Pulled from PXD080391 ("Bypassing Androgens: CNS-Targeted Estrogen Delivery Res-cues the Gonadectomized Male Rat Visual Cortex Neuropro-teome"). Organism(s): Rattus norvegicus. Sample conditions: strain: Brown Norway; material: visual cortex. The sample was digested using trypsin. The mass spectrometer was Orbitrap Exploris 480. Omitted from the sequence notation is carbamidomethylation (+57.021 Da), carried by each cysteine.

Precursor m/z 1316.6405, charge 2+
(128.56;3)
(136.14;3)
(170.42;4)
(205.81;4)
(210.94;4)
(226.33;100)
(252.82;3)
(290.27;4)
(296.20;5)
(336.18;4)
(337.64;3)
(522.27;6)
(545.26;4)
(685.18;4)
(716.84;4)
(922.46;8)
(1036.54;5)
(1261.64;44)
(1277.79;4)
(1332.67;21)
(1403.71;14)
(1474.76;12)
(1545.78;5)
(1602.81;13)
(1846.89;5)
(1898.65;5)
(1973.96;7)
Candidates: {"LSLESEGANEGAAAAPELSALEEAFR": "good"}
Modified residues: none; Theoretical neutral mass: 2631.2664 Da; Precursor mass error: +0.0 ppm; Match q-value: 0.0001; Protein match: Tubulin polymerization-promoting protein (Tppp, D3ZQL7); Location: 30-55; Species: Rattus norvegicus; Observed mass: 2631.266 Da; Order not shown by the fragments: L1-E6, G7-E10, P16-L18, S19-E22, E23-R26
Peaks accounted for: 522.27 is y4; 922.46 is y8; 1261.64 is y11 +PEL; 1332.67 is y12 +A; 1403.71 is y13 +A; 1474.76 is y14 +A; 1545.78 is y15 +A; 1602.81 is y16 +G; 1973.96 is y20; 296.20 is b3-18